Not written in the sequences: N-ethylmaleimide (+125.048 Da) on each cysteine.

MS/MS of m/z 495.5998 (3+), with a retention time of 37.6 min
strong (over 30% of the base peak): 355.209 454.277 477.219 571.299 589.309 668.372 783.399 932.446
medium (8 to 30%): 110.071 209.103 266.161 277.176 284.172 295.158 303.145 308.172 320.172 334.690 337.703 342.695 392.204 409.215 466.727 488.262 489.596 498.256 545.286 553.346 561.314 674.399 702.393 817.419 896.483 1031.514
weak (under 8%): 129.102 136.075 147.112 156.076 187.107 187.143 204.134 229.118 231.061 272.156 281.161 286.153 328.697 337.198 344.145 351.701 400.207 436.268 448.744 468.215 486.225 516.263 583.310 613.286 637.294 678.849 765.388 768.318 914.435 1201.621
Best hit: YRPATLDDVVAHK
Chance of being right: 99%
Modifications: none
Theoretical neutral mass: 1483.7783 Da
Mass error: -0.5 ppm
Stretches of unproven order: Y1-R2, P3-A4
Explained peaks: 110.071 imm H | 129.102 y1-H2O | 136.075 imm Y | 147.112 y1 | 209.103 AH internal | 229.118 LD internal | 231.061 DD internal | 266.161 y2-H2O | 277.176 y5^2 | 284.172 y2 | 286.153 b5-H2O^2 | 295.158 b5^2 | 303.145 b2-NH3 | 308.172 VAH internal | 320.172 b2 | 334.690 y6^2 | 337.198 y3-H2O | 342.695 b6-H2O^2 | 344.145 LDD internal | 351.701 b6^2 | 355.209 y3 | 392.204 y7^2 | 400.207 b7-H2O^2 | 409.215 b7^2 | 436.268 y4-H2O | 448.744 y8^2 | 454.277 y4 | 466.727 b8^2 | 488.262 b4 | 489.596 parent-H2O^3 | 498.256 PATLD internal | 516.263 b9^2 | 553.346 y5 | 561.314 a5 | 571.299 b5-H2O | 583.310 y11^2 | 589.309 b5 | 613.286 PATLDD internal | 668.372 y6 | 674.399 a6 | 702.393 b6 | 765.388 y7-H2O | 783.399 y7 | 817.419 b7 | 896.483 y8 | 914.435 b8-H2O | 932.446 b8 | 1031.514 b9 | 1201.621 b11

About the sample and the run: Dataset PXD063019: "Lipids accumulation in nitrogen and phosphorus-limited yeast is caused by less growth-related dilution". Organisms in this study: Yarrowia lipolytica and Rhodotorula toruloides. Sample conditions: strain: IFO0880; material: cells; method: label-free data-dependent acquisition, Orbitrap Fusion Lumos. Digestion enzyme: trypsin. The fragmentation method was HCD.